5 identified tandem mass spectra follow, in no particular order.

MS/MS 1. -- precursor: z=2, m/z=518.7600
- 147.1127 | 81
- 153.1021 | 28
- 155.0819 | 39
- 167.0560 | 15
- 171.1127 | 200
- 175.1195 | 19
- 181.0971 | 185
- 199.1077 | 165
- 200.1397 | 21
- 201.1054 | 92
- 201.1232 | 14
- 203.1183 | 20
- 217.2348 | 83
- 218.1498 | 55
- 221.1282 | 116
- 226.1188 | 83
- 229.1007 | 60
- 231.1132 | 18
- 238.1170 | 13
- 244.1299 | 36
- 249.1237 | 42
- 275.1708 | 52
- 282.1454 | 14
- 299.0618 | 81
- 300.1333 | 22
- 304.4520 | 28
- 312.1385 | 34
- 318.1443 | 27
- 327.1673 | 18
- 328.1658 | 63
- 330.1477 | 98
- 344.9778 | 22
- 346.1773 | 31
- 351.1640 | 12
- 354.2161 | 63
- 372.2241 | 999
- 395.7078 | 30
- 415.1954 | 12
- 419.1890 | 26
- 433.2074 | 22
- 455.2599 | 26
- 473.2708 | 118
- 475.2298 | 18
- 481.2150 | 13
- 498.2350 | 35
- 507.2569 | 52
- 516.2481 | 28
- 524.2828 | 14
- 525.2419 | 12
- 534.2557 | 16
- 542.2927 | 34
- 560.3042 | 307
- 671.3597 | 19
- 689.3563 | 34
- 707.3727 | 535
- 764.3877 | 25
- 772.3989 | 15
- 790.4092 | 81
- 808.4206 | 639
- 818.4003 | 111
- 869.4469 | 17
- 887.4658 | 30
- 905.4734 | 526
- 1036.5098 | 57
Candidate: MPTFSTPGAK (prob. 99%)
Ions assigned:
- 147.1127 | 81 (y1)
- 153.1021 | 28 (?)
- 155.0819 | 39 (int(PG))
- 167.0560 | 15 (?)
- 171.1127 | 200 (int(PT-CO))
- 175.1195 | 19 (?)
- 181.0971 | 185 (int(PT-H2O))
- 199.1077 | 165 (int(PT))
- 200.1397 | 21 (y2-H2O)
- 201.1054 | 92 (a2)
- 201.1232 | 14 (y2-NH3)
- 203.1183 | 20 (?)
- 217.2348 | 83 (?)
- 218.1498 | 55 (y2)
- 221.1282 | 116 (int(TF-CO))
- 226.1188 | 83 (int(PGA))
- 229.1007 | 60 (b2)
- 231.1132 | 18 (int(TF-H2O))
- 238.1170 | 13 (?)
- 244.1299 | 36 (?)
- 249.1237 | 42 (int(TF))
- 275.1708 | 52 (y3)
- 282.1454 | 14 (?)
- 299.0618 | 81 (?)
- 300.1333 | 22 (?)
- 304.4520 | 28 (?)
- 312.1385 | 34 (b3-H2O)
- 318.1443 | 27 (?)
- 327.1673 | 18 (int(TPGA))
- 328.1658 | 63 (int(PTF-H2O))
- 330.1477 | 98 (b3)
- 344.9778 | 22 (?)
- 346.1773 | 31 (int(PTF))
- 351.1640 | 12 (?)
- 354.2161 | 63 (y4-H2O)
- 372.2241 | 999 (y4)
- 395.7078 | 30 (y8-H2O 2+)
- 415.1954 | 12 (?)
- 419.1890 | 26 (?)
- 433.2074 | 22 (int(PTFS))
- 455.2599 | 26 (y5-H2O)
- 473.2708 | 118 (y5)
- 475.2298 | 18 (?)
- 481.2150 | 13 (?)
- 498.2350 | 35 (?)
- 507.2569 | 52 (?)
- 516.2481 | 28 (?)
- 524.2828 | 14 (?)
- 525.2419 | 12 (?)
- 534.2557 | 16 (int(PTFST))
- 542.2927 | 34 (y6-H2O)
- 560.3042 | 307 (y6)
- 671.3597 | 19 (?)
- 689.3563 | 34 (y7-H2O)
- 707.3727 | 535 (y7)
- 764.3877 | 25 (?)
- 772.3989 | 15 (?)
- 790.4092 | 81 (y8-H2O)
- 808.4206 | 639 (y8)
- 818.4003 | 111 (?)
- 869.4469 | 17 (?)
- 887.4658 | 30 (y9-H2O)
- 905.4734 | 526 (y9)
- 1036.5098 | 57 (parent)

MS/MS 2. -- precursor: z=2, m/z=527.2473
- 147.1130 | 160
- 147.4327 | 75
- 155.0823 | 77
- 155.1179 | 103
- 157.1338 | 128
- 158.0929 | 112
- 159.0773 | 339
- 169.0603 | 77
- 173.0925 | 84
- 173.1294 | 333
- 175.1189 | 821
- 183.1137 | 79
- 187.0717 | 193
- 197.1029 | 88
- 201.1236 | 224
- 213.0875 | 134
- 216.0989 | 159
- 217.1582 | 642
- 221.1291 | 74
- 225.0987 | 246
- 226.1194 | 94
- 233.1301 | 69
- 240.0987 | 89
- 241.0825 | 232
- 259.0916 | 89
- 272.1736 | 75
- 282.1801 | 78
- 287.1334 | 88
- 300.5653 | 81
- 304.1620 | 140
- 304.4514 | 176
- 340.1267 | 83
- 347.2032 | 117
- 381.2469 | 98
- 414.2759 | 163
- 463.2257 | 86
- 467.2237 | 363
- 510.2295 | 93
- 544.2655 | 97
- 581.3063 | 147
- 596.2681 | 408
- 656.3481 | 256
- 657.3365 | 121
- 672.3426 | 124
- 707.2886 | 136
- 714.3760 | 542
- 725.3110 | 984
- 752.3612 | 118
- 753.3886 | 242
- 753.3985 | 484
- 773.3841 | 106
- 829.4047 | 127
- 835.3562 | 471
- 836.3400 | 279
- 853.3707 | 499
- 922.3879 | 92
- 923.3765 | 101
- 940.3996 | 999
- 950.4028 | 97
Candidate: LSQEEYER (prob. 99%)
Ions assigned:
- 147.1130 | 160 (?)
- 147.4327 | 75 (?)
- 155.0823 | 77 (?)
- 155.1179 | 103 (?)
- 157.1338 | 128 (?)
- 158.0929 | 112 (y1-NH3)
- 159.0773 | 339 (?)
- 169.0603 | 77 (?)
- 173.0925 | 84 (?)
- 173.1294 | 333 (a2)
- 175.1189 | 821 (y1)
- 183.1137 | 79 (b2-H2O)
- 187.0717 | 193 (?)
- 197.1029 | 88 (?)
- 201.1236 | 224 (b2)
- 213.0875 | 134 (?)
- 216.0989 | 159 (int(SQ))
- 217.1582 | 642 (?)
- 221.1291 | 74 (?)
- 225.0987 | 246 (?)
- 226.1194 | 94 (?)
- 233.1301 | 69 (?)
- 240.0987 | 89 (?)
- 241.0825 | 232 (int(EE-H2O))
- 259.0916 | 89 (int(EE))
- 272.1736 | 75 (?)
- 282.1801 | 78 (?)
- 287.1334 | 88 (y2-NH3)
- 300.5653 | 81 (?)
- 304.1620 | 140 (y2)
- 304.4514 | 176 (?)
- 340.1267 | 83 (?)
- 347.2032 | 117 (?)
- 381.2469 | 98 (?)
- 414.2759 | 163 (?)
- 463.2257 | 86 (?)
- 467.2237 | 363 (y3)
- 510.2295 | 93 (?)
- 544.2655 | 97 (?)
- 581.3063 | 147 (?)
- 596.2681 | 408 (y4)
- 656.3481 | 256 (?)
- 657.3365 | 121 (?)
- 672.3426 | 124 (?)
- 707.2886 | 136 (?)
- 714.3760 | 542 (?)
- 725.3110 | 984 (y5)
- 752.3612 | 118 (?)
- 753.3886 | 242 (?)
- 753.3985 | 484 (?)
- 773.3841 | 106 (?)
- 829.4047 | 127 (?)
- 835.3562 | 471 (y6-H2O)
- 836.3400 | 279 (y6-NH3)
- 853.3707 | 499 (y6)
- 922.3879 | 92 (y7-H2O)
- 923.3765 | 101 (y7-NH3)
- 940.3996 | 999 (y7)
- 950.4028 | 97 (?)

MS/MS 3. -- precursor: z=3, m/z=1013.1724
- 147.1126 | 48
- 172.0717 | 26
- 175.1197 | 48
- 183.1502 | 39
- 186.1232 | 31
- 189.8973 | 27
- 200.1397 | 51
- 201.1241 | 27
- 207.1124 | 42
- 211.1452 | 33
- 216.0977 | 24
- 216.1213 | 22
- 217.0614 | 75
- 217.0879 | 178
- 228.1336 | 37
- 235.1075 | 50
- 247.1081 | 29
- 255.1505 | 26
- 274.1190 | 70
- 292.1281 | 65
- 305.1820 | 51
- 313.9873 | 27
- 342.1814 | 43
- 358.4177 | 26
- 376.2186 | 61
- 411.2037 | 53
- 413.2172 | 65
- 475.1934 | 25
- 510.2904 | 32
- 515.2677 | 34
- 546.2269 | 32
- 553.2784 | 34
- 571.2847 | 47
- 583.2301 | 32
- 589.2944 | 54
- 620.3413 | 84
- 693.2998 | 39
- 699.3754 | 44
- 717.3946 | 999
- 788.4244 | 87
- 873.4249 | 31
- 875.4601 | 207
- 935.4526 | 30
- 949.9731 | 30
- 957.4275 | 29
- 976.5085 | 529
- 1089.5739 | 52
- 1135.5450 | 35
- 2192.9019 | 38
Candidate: FSGFGSGAGGKPLEGLSNGNNITSAPPFASAK (prob. 90%)
Ions assigned:
- 147.1126 | 48 (y1)
- 172.0717 | 26 (int(NG))
- 175.1197 | 48 (?)
- 183.1502 | 39 (int(PL-CO))
- 186.1232 | 31 (int(GK))
- 189.8973 | 27 (?)
- 200.1397 | 51 (y2-H2O)
- 201.1241 | 27 (y2-NH3)
- 207.1124 | 42 (a2)
- 211.1452 | 33 (int(PL))
- 216.0977 | 24 (int(SGA))
- 216.1213 | 22 (?)
- 217.0614 | 75 (?)
- 217.0879 | 178 (?)
- 228.1336 | 37 (int(NI))
- 235.1075 | 50 (b2)
- 247.1081 | 29 (?)
- 255.1505 | 26 (?)
- 274.1190 | 70 (b3-H2O)
- 292.1281 | 65 (b3)
- 305.1820 | 51 (y3)
- 313.9873 | 27 (?)
- 342.1814 | 43 (int(PPF))
- 358.4177 | 26 (?)
- 376.2186 | 61 (y4)
- 411.2037 | 53 (?)
- 413.2172 | 65 (int(APPF))
- 475.1934 | 25 (?)
- 510.2904 | 32 (int(PLEGL))
- 515.2677 | 34 (?)
- 546.2269 | 32 (?)
- 553.2784 | 34 (?)
- 571.2847 | 47 (int(PPFASA))
- 583.2301 | 32 (?)
- 589.2944 | 54 (?)
- 620.3413 | 84 (y6)
- 693.2998 | 39 (b8-H2O)
- 699.3754 | 44 (y7-H2O)
- 717.3946 | 999 (y7)
- 788.4244 | 87 (y8)
- 873.4249 | 31 (?)
- 875.4601 | 207 (y9)
- 935.4526 | 30 (?)
- 949.9731 | 30 (?)
- 957.4275 | 29 (?)
- 976.5085 | 529 (y10)
- 1089.5739 | 52 (?)
- 1135.5450 | 35 (?)
- 2192.9019 | 38 (?)

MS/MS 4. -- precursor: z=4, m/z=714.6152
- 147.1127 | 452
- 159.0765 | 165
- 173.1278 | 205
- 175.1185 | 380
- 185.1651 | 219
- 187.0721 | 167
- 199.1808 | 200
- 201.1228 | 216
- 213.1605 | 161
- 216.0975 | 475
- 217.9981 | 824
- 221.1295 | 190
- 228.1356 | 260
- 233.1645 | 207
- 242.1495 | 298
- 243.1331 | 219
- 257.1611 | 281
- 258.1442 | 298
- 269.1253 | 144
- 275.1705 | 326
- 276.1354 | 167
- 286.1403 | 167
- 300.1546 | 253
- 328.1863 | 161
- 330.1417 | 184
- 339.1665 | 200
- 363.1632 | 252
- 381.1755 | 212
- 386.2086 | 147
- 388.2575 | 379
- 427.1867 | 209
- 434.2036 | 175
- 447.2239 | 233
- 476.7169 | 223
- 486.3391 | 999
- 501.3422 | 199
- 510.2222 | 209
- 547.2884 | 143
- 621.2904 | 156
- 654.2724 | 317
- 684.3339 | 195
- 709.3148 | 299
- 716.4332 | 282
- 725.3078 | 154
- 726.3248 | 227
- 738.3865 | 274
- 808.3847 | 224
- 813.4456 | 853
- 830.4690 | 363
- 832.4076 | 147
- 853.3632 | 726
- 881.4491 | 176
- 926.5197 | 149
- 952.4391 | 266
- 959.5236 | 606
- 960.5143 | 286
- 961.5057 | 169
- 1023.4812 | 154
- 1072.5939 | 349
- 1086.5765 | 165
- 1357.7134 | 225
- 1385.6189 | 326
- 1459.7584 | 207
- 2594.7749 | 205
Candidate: SGPPGEEAQVASQFIADVIENSQIIQK (prob. 99%)
Ions assigned:
- 147.1127 | 452 (y1)
- 159.0765 | 165 (?)
- 173.1278 | 205 (?)
- 175.1185 | 380 (?)
- 185.1651 | 219 (?)
- 187.0721 | 167 (?)
- 199.1808 | 200 (?)
- 201.1228 | 216 (?)
- 213.1605 | 161 (?)
- 216.0975 | 475 (?)
- 217.9981 | 824 (?)
- 221.1295 | 190 (?)
- 228.1356 | 260 (?)
- 233.1645 | 207 (?)
- 242.1495 | 298 (?)
- 243.1331 | 219 (?)
- 257.1611 | 281 (y2-H2O)
- 258.1442 | 298 (y2-NH3)
- 269.1253 | 144 (?)
- 275.1705 | 326 (y2)
- 276.1354 | 167 (?)
- 286.1403 | 167 (int(ADV))
- 300.1546 | 253 (int(IAD))
- 328.1863 | 161 (int(DVI))
- 330.1417 | 184 (int(NSQ))
- 339.1665 | 200 (b4)
- 363.1632 | 252 (int(SQF))
- 381.1755 | 212 (int(PPGE))
- 386.2086 | 147 (?)
- 388.2575 | 379 (y3)
- 427.1867 | 209 (?)
- 434.2036 | 175 (int(ASQF))
- 447.2239 | 233 (int(FIAD))
- 476.7169 | 223 (?)
- 486.3391 | 999 (?)
- 501.3422 | 199 (y4)
- 510.2222 | 209 (int(PPGEE))
- 547.2884 | 143 (?)
- 621.2904 | 156 (?)
- 654.2724 | 317 (b7)
- 684.3339 | 195 (?)
- 709.3148 | 299 (?)
- 716.4332 | 282 (y6)
- 725.3078 | 154 (b8)
- 726.3248 | 227 (?)
- 738.3865 | 274 (?)
- 808.3847 | 224 (?)
- 813.4456 | 853 (y7-NH3)
- 830.4690 | 363 (y7)
- 832.4076 | 147 (?)
- 853.3632 | 726 (b9)
- 881.4491 | 176 (?)
- 926.5197 | 149 (?)
- 952.4391 | 266 (b10)
- 959.5236 | 606 (y8)
- 960.5143 | 286 (?)
- 961.5057 | 169 (?)
- 1023.4812 | 154 (b11)
- 1072.5939 | 349 (y9)
- 1086.5765 | 165 (?)
- 1357.7134 | 225 (y12)
- 1385.6189 | 326 (b14)
- 1459.7584 | 207 (?)
- 2594.7749 | 205 (?)

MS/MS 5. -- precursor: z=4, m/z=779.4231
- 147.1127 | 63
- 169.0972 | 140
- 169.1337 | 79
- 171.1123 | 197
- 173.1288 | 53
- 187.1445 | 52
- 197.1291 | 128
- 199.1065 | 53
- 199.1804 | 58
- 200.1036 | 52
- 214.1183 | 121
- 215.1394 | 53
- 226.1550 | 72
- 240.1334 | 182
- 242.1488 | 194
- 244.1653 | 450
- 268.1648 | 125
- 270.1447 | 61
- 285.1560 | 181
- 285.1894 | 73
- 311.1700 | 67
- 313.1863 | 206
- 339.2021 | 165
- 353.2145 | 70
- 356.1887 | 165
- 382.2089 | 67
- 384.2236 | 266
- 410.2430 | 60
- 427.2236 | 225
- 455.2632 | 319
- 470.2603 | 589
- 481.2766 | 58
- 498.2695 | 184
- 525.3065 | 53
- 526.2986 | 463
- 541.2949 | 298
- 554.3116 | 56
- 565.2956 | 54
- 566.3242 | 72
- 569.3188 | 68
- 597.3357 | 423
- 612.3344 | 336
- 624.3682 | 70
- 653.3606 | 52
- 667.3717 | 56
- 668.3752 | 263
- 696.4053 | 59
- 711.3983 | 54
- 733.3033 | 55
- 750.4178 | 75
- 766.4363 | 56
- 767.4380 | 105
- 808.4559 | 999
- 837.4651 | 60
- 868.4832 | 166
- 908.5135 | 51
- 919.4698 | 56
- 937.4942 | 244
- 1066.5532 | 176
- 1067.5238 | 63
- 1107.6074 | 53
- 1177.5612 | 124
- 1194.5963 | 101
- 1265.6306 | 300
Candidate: AVAAAAAAAVTPAAIAAATTTLAQEEPVAAPEPK (prob. 99%)
Ions assigned:
- 147.1127 | 63 (y1)
- 169.0972 | 140 (int(PA))
- 169.1337 | 79 (int(PV-CO))
- 171.1123 | 197 (b2)
- 173.1288 | 53 (?)
- 187.1445 | 52 (int(TL-CO))
- 197.1291 | 128 (int(PV))
- 199.1065 | 53 (int(TP))
- 199.1804 | 58 (?)
- 200.1036 | 52 (int(AQ))
- 214.1183 | 121 (int(AAA))
- 215.1394 | 53 (int(TL))
- 226.1550 | 72 (y2-H2O)
- 240.1334 | 182 (int(PAA))
- 242.1488 | 194 (b3)
- 244.1653 | 450 (y2)
- 268.1648 | 125 (int(PVA))
- 270.1447 | 61 (int(TPA))
- 285.1560 | 181 (int(AAAA))
- 285.1894 | 73 (a4)
- 311.1700 | 67 (?)
- 313.1863 | 206 (b4)
- 339.2021 | 165 (int(PVAA))
- 353.2145 | 70 (?)
- 356.1887 | 165 (?)
- 382.2089 | 67 (?)
- 384.2236 | 266 (b5)
- 410.2430 | 60 (?)
- 427.2236 | 225 (?)
- 455.2632 | 319 (b6)
- 470.2603 | 589 (y4)
- 481.2766 | 58 (?)
- 498.2695 | 184 (?)
- 525.3065 | 53 (?)
- 526.2986 | 463 (b7)
- 541.2949 | 298 (y5)
- 554.3116 | 56 (?)
- 565.2956 | 54 (int(PVAAPE))
- 566.3242 | 72 (?)
- 569.3188 | 68 (?)
- 597.3357 | 423 (b8)
- 612.3344 | 336 (y6)
- 624.3682 | 70 (?)
- 653.3606 | 52 (?)
- 667.3717 | 56 (?)
- 668.3752 | 263 (b9)
- 696.4053 | 59 (?)
- 711.3983 | 54 (y7)
- 733.3033 | 55 (?)
- 750.4178 | 75 (?)
- 766.4363 | 56 (?)
- 767.4380 | 105 (b10)
- 808.4559 | 999 (y8)
- 837.4651 | 60 (?)
- 868.4832 | 166 (b11)
- 908.5135 | 51 (?)
- 919.4698 | 56 (?)
- 937.4942 | 244 (y9)
- 1066.5532 | 176 (y10)
- 1067.5238 | 63 (?)
- 1107.6074 | 53 (b14)
- 1177.5612 | 124 (y11-NH3)
- 1194.5963 | 101 (y11)
- 1265.6306 | 300 (y12)

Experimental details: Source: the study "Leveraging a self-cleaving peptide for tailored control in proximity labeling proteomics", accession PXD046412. Species: Homo sapiens. The study tests a T2A self-cleaving peptide and a non-cleavable mutant as matched controls for TurboID proximity labeling, so that the protein of interest is present in both experimental and control setups. It is applied to find interactors of the glucocorticoid receptor and the SARS-CoV-2 nucleocapsid and NSP7 proteins in doxycycline-inducible human cells. The digesting enzyme was trypsin. Instrument = Q Exactive HF. Charge deconvolution was applied to those fragments whose charge was readable.